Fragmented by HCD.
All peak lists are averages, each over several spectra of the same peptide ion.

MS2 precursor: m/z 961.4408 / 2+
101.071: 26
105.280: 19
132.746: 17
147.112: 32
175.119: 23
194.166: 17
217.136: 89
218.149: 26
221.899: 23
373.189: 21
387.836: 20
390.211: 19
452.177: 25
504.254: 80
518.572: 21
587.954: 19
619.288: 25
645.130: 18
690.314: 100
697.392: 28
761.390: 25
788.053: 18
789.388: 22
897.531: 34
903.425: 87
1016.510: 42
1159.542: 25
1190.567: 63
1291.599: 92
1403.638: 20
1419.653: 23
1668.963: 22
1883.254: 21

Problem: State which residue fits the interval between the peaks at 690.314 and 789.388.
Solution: The gap amounts to 99.074; the matching residue is valine (V) at residue mass 99.068.

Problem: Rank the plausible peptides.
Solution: MIQEQTM[Carboxy]LNVADNSGAR
Confidence in the match: high, 99%

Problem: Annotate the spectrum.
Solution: {"101.071": "imm Q", "175.119": "y(1)", "217.136": "a(2)", "373.189": "b(3)", "390.211": "y(4)", "504.254": "y(5)", "619.288": "y(6)", "690.314": "y(7)", "789.388": "y(8)", "903.425": "y(9)", "1016.510": "y(10)", "1403.638": "y(13)-17"}